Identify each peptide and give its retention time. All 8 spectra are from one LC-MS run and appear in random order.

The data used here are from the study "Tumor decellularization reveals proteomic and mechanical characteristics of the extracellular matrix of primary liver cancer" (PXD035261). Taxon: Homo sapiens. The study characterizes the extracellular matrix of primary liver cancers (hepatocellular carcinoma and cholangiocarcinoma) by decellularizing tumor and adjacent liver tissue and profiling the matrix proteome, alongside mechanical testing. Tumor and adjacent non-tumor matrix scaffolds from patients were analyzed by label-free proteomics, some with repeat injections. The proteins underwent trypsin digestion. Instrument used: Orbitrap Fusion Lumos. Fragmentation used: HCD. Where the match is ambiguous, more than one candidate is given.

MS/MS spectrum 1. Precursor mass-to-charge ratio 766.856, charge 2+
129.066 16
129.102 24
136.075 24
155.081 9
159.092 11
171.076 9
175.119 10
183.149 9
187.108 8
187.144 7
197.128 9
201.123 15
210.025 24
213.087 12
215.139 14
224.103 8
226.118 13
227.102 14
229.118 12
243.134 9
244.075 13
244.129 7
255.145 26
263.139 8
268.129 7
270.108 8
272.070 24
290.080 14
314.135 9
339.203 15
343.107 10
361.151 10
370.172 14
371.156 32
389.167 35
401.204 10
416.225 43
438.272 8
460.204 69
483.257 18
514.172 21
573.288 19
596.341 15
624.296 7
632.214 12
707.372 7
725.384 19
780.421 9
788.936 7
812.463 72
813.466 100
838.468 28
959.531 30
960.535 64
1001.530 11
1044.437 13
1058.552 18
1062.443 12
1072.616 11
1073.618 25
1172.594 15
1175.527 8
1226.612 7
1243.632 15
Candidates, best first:
  EC[+57.0215]ANGYLELLDHV (99%)
Peak annotations: {"255.145": "y2+", "370.172": "y3+", "483.257": "y4+", "596.341": "y5+", "725.384": "y6+", "838.468": "y7+", "1001.530": "y8+", "1058.552": "y9+", "1172.594": "y10+", "1243.632": "y11+", "290.080": "b2+", "707.372": "y6-H2O+", "1226.612": "y11-NH3+", "272.070": "b2-H2O+", "343.107": "b3-H2O+", "514.172": "b5-H2O+", "136.075": "Y immonium"}
Elution time: 54.3 minutes

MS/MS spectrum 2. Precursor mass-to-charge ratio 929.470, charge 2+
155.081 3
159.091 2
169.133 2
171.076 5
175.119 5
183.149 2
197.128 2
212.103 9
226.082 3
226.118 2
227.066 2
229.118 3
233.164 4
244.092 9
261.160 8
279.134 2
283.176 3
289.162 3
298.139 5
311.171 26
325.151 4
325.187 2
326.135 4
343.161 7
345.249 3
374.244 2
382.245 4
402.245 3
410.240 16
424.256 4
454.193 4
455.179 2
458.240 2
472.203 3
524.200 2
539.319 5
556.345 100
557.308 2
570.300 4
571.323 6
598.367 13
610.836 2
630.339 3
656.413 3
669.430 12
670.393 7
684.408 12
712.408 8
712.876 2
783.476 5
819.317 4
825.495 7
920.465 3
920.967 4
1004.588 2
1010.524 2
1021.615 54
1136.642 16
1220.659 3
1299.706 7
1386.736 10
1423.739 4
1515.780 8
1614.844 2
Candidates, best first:
  QDVESYDPVLNPVLNR (99%)
Peak annotations: {"175.119": "y1+", "289.162": "y2+", "402.245": "y3+", "598.367": "y5+", "712.408": "y6+", "825.495": "y7+", "1021.615": "y9+", "1136.642": "y10+", "1299.706": "y11+", "1386.736": "y12+", "1515.780": "y13+", "1614.844": "y14+", "244.092": "b2+", "343.161": "b3+", "472.203": "b4+", "1004.588": "y9-NH3+", "226.082": "b2-H2O+", "227.066": "b2-NH3+", "325.151": "b3-H2O+", "326.135": "b3-NH3+", "454.193": "b4-H2O+", "455.179": "b4-NH3+", "819.317": "b7-H2O+", "920.465": "p-H2O++", "311.171": "internal NPV", "325.187": "internal LNP", "424.256": "internal PVLN", "920.967": "p-H2O++ isotope"}
Elution time: 45.2 minutes

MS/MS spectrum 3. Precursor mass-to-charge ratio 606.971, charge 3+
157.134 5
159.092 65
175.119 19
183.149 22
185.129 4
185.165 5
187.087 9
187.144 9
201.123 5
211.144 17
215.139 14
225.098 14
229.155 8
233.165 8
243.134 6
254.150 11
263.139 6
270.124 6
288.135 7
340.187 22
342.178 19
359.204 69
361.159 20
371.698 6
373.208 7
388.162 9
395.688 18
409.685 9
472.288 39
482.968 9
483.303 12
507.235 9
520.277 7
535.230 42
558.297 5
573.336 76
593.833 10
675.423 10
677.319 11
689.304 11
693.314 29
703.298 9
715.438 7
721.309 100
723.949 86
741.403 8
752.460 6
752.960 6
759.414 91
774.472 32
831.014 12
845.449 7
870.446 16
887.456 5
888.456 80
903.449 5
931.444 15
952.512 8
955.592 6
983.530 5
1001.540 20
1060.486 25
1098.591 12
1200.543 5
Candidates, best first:
  HSYFWPLEWTIPSR (99%)
Peak annotations: {"175.119": "y1+", "359.204": "y3+", "472.288": "y4+", "573.336": "y5+", "759.414": "y6+", "888.456": "y7+", "1001.540": "y8+", "1098.591": "y9+", "225.098": "b2+", "388.162": "b3+", "535.230": "b4+", "721.309": "b5+", "361.159": "b5++", "409.685": "b6++", "931.444": "b7+", "1060.486": "b8+", "342.178": "y3-NH3+", "741.403": "y6-H2O+", "371.698": "y6-NH3++", "870.446": "y7-H2O+", "983.530": "y8-H2O+", "703.298": "b5-H2O+", "507.235": "a4+", "693.314": "a5+", "903.449": "a7+", "183.149": "internal PL-CO", "187.144": "internal TI-CO", "211.144": "internal PL", "215.139": "internal TI", "243.134": "internal LE", "270.124": "internal WT-H2O", "288.135": "internal WT", "340.187": "internal PLE", "159.092": "W immonium"}
Elution time: 56.9 minutes

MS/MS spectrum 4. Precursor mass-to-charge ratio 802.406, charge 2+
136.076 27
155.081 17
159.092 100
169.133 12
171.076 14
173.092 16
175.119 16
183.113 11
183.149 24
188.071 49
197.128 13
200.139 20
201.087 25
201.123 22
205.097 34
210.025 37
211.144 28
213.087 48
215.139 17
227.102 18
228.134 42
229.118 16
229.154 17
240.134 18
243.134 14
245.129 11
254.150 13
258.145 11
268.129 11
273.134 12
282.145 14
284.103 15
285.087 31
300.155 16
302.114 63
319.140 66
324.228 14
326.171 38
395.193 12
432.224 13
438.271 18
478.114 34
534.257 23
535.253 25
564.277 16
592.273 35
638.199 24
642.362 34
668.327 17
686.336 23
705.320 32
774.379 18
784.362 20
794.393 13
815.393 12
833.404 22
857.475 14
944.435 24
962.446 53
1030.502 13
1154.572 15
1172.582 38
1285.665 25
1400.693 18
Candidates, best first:
  EAVEKEFEPLLNW (99%)
Peak annotations: {"205.097": "y1+", "319.140": "y2+", "432.224": "y3+", "642.362": "y5+", "201.087": "b2+", "300.155": "b3+", "686.336": "b6+", "833.404": "b7+", "962.446": "b8+", "1172.582": "b10+", "1285.665": "b11+", "302.114": "y2-NH3+", "282.145": "b3-H2O+", "668.327": "b6-H2O+", "815.393": "b7-H2O+", "944.435": "b8-H2O+", "1154.572": "b10-H2O+", "173.092": "a2+", "324.228": "internal PLL", "438.271": "internal PLLN", "534.257": "internal EKEF", "159.092": "W immonium"}
Elution time: 55.8 minutes

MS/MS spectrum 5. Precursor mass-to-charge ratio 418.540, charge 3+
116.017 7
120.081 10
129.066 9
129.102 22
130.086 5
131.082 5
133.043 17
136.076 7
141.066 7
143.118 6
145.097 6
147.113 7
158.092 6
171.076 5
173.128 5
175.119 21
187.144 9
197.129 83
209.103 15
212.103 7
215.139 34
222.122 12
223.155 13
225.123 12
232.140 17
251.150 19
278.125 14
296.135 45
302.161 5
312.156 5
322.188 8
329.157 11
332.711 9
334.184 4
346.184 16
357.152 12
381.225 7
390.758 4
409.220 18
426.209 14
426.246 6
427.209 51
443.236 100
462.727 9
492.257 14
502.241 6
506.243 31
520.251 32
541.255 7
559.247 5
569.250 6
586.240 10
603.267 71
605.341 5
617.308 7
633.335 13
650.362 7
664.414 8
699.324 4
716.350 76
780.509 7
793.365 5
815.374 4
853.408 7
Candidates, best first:
  ELSAHLC[+57.0215]PNGR (99%)
Peak annotations: {"175.119": "y1+", "232.140": "y2+", "346.184": "y3+", "443.236": "y4+", "222.122": "y4++", "603.267": "y5+", "716.350": "y6+", "853.408": "y7+", "427.209": "y7++", "462.727": "y8++", "506.243": "y9++", "158.092": "y1-NH3+", "329.157": "y3-NH3+", "426.209": "y4-NH3+", "586.240": "y5-NH3+", "699.324": "y6-NH3+", "225.123": "b2-H2O+", "312.156": "b3-H2O+", "520.251": "b5-H2O+", "633.335": "b6-H2O+", "793.365": "b7-H2O+", "215.139": "a2+", "209.103": "internal AH", "212.103": "internal PN", "223.155": "internal HL-CO", "251.150": "internal HL", "278.125": "internal SAH-H2O", "296.135": "internal SAH", "322.188": "internal AHL", "409.220": "internal LSAH", "133.043": "C(cam) immonium"}
Elution time: 25.9 minutes

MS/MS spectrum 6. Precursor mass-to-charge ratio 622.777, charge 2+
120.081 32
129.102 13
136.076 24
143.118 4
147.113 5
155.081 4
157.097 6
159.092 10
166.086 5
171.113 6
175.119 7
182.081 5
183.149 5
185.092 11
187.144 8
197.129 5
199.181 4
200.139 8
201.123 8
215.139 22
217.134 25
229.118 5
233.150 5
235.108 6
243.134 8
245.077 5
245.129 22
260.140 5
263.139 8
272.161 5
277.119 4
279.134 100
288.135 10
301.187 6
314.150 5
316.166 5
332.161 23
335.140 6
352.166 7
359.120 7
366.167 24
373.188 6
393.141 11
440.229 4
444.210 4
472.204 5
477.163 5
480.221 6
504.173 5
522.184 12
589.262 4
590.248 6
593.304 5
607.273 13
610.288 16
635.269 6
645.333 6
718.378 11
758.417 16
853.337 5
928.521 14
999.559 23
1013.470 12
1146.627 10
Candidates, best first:
  YGGDEIPFSPY (99%)
Peak annotations: {"182.081": "y1+", "279.134": "y2+", "366.167": "y3+", "610.288": "y5+", "393.141": "b4+", "522.184": "b5+", "635.269": "b6+", "504.173": "b5-H2O+", "607.273": "a6+", "314.150": "internal PFS-H2O", "332.161": "internal PFS", "359.120": "internal GGDE", "120.081": "F immonium", "136.076": "Y immonium"}
Elution time: 49.5 minutes

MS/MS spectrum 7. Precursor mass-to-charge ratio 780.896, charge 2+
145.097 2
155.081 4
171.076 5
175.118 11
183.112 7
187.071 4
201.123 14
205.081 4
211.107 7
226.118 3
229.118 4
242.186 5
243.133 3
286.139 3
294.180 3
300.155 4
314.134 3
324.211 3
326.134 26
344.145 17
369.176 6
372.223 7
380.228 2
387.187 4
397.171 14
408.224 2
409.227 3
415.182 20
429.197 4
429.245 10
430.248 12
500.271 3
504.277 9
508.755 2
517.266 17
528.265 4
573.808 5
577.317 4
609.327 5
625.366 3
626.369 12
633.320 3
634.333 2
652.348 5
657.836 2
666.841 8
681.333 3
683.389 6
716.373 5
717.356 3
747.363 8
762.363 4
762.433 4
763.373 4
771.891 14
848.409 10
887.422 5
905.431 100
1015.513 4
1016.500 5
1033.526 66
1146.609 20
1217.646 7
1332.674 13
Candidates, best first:
  EVDALKGTNESLER (99%)
Peak annotations: {"175.118": "y1+", "504.277": "y4+", "633.320": "y5+", "747.363": "y6+", "848.409": "y7+", "905.431": "y8+", "1033.526": "y9+", "517.266": "y9++", "1146.609": "y10+", "573.808": "y10++", "1217.646": "y11+", "609.327": "y11++", "1332.674": "y12+", "666.841": "y12++", "716.373": "y13++", "229.118": "b2+", "344.145": "b3+", "415.182": "b4+", "528.265": "b5+", "887.422": "y8-H2O+", "1015.513": "y9-H2O+", "1016.500": "y9-NH3+", "508.755": "y9-NH3++", "657.836": "y12-H2O++", "211.107": "b2-H2O+", "326.134": "b3-H2O+", "397.171": "b4-H2O+", "201.123": "a2+", "387.187": "a4+", "500.271": "a5+", "771.891": "p-H2O++", "187.071": "internal DA", "242.186": "internal LK", "243.133": "internal LE", "286.139": "internal VDA", "300.155": "internal DAL"}
Elution time: 28.0 minutes

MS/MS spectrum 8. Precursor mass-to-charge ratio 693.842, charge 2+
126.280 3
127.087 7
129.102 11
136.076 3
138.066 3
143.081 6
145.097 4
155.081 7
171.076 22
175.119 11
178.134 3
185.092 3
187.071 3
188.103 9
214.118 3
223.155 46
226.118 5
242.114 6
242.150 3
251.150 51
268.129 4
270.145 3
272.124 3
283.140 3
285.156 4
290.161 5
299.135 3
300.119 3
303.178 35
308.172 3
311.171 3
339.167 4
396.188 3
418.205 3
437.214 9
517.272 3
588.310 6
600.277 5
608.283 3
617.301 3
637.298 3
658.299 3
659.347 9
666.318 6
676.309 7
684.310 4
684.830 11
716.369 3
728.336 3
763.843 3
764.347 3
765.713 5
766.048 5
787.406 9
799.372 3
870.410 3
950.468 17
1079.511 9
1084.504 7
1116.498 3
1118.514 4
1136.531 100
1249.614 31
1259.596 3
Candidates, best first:
  HLGEYQAAVDGAR (99%)
Peak annotations: {"175.119": "y1+", "303.178": "y3+", "418.205": "y4+", "517.272": "y5+", "588.310": "y6+", "659.347": "y7+", "787.406": "y8+", "950.468": "y9+", "1079.511": "y10+", "1136.531": "y11+", "1249.614": "y12+", "251.150": "b2+", "308.172": "b3+", "437.214": "b4+", "600.277": "b5+", "728.336": "b6+", "799.372": "b7+", "870.410": "b8+", "1084.504": "b10+", "1118.514": "y11-H2O+", "290.161": "b3-H2O+", "223.155": "a2+", "684.830": "p-H2O++", "143.081": "internal AA", "187.071": "internal GE", "242.150": "internal AAV", "272.124": "internal VDG", "136.076": "Y immonium"}
Elution time: 26.7 minutes